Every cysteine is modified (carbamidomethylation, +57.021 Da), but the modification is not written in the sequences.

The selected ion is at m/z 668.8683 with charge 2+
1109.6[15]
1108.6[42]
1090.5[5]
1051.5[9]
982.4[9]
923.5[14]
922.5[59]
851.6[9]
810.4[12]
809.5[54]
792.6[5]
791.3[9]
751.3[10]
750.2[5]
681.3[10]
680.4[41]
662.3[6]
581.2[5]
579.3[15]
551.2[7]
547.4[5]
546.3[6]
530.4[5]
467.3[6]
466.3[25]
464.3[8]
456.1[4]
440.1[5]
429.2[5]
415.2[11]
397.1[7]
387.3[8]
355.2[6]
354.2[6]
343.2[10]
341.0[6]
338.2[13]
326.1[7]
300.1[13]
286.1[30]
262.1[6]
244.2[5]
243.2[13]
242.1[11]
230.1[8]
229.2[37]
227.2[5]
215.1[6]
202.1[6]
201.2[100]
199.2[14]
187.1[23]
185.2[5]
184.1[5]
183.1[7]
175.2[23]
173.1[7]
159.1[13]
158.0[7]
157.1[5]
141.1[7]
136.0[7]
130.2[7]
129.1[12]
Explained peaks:
mz,ion
464.3,y4
551.2,y5
851.6,y8
982.4,y9
227.2,b2
129.1,y1-18
242.1,y2-18
243.2,y2-17
300.1,y3-17
662.3,y6-17
338.2,b3-17
199.2,a2
Assignment: LLQMTAQSFGLK
Confidence: 0.90
Chemical formula: C60H101N15O17S | Monoisotopic mass: 1335.7221 Da | Backbone bonds with an ion: 5 of 11 | Observed mass: 1335.722 Da | Order not fixed by the main ion series: T5-Q7, F9-K12

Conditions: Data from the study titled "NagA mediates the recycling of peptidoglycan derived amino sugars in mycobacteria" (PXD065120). Derived from Mycolicibacterium smegmatis. Recorded for this sample: material: whole cells; medium: Middlebrook 7H9; time: mid-exponential phase (OD600 0.8); genotype: wild type. Digest: trypsin. Analysis was carried out on Orbitrap Fusion. Fragment m/z values are accurate only to about 0.5.